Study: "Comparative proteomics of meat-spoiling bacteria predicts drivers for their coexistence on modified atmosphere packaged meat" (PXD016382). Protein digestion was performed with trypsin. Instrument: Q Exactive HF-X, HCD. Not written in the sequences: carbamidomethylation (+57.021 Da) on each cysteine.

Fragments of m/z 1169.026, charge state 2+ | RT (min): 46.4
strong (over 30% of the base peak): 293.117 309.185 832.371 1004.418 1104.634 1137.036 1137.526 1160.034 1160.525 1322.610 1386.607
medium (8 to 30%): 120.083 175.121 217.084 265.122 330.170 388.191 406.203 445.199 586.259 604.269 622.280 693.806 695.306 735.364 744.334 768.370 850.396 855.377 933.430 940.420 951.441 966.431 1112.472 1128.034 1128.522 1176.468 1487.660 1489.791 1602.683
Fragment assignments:
y1 +R 175.121
y6 695.306
y7 +H 832.371
y9 +GD 1004.418
y11 +GD 1176.468
y13 +PI 1386.607
y13^2 693.806
y14 +T 1487.660
y14^2 744.334
y15 +D 1602.683
y18^2 +SEL 966.431
b2 +EY 293.117
b3 +L 406.203
b5 +SE 622.280
b6 +L 735.364
b7 +D 850.396
b8 +T 951.441
y7-64 768.370
y9-64 940.420
y11-64 1112.472
y13-64 1322.610
b3-18 388.191
b5-18 604.269
b8-18 933.430
a2 265.122
int. SE 217.084
int. LSE 330.170
int. SELD 445.199
Best match: EYLSELDTPIGDGDHGM(+15.99)NMAR
Assignment confidence: 50%
Alternatives: EYLSELDTPIGDGDHGMNM(+15.99)AR (45%)
Protein match: phosphoenolpyruvate--glycerone phosphotransferase (dhaL, A0A2R8A430)
Location: 22-42